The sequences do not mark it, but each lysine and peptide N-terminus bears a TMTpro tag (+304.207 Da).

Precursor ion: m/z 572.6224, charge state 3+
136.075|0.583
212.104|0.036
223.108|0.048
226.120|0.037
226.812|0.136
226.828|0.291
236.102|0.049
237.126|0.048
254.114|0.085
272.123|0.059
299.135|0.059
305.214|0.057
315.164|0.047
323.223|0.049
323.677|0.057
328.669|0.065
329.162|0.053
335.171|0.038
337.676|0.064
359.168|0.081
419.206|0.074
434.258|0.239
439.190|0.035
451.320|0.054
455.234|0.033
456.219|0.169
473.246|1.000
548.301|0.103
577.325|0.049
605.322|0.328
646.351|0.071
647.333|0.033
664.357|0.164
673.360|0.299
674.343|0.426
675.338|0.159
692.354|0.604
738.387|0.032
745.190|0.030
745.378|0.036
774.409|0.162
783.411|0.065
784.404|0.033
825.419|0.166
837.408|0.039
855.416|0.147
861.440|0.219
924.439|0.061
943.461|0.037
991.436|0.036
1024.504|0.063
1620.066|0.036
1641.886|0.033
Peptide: ENGSYSTTVPNSR
Posterior probability: 0.99
PTMs: only the fixed ones
Monoisotopic mass: 1714.8447 Da
Precursor mass error: +0.4 ppm
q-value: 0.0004
Organism: Bdellovibrio bacteriovorus
Measured neutral mass: 1714.845 Da
Order not fixed by the main ion series: T8-V9, P10-R13
Identified fragments:
- immonium Y, 136.075
- internal-PN, 212.104
- y4++, 237.126
- internal-PNS, 299.135
- intact tag, 305.214
- y6-NH3++, 328.669
- y3-NH3+, 359.168
- b1+, 434.258
- y4-H2O+, 455.234
- y4-NH3+, 456.219
- y4+, 473.246
- b2+, 548.301
- a3+, 577.325
- b3+, 605.322
- a4+, 664.357
- y6+, 673.360
- b4-H2O+, 674.343
- b4+, 692.354
- y7+, 774.409
- b5-H2O+, 837.408
- b5+, 855.416
- y8+, 861.440
- b6-H2O+, 924.439
- y9+, 1024.504

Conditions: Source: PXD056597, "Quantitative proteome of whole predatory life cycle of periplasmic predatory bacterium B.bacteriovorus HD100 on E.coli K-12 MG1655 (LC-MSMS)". Taxonomy: Bdellovibrio bacteriovorus HD100. Enzyme used for proteolysis: trypsin. Data acquired on Orbitrap Fusion Lumos.